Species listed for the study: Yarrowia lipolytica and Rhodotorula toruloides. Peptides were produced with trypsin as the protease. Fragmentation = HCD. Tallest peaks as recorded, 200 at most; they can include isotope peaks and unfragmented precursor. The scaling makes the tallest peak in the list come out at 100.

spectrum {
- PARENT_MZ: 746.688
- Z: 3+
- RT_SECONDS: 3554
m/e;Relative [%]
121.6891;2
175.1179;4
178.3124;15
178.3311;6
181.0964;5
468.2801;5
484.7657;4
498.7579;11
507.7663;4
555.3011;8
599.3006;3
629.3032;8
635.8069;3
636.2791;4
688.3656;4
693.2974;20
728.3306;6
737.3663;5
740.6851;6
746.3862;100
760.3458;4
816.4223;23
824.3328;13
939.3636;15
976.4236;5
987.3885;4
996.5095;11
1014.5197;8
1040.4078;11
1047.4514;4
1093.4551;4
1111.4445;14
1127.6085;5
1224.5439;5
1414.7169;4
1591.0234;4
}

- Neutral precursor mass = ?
  That works out to 2237.042 Da: (m/z − 1.00728) × 3.

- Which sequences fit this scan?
  IPSAVGYQPTLATDMGGM[Oxidation]QER
How sure: 0.95

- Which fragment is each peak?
  175.1179 y1, 468.2801 b5, 599.3006 int(PTLATD), 636.2791 y5, 688.3656 b7, 693.2974 y6, 740.6851 precursor-H2O+++, 816.4223 b8, 824.3328 y7, 939.3636 y8, 996.5095 b10-H2O, 1014.5197 b10, 1040.4078 y9, 1047.4514 y10-CH4SO, 1111.4445 y10, 1127.6085 b11, 1224.5439 y11, 1414.7169 b14

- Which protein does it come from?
  ATP synthase subunit beta (RHTO0S_15e02234g, A0A061BL56, Rhodotorula toruloides), residues 333 to 353; the same sequence is also encoded elsewhere (other genes: 2).

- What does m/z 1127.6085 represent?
  m/z 1127.6085 is identified as b11, representing the first 11 residues (IPSAVGYQPTL), charge 1+.

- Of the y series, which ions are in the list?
  y1, y5, y6, y7, y8, y9, y10 and y11.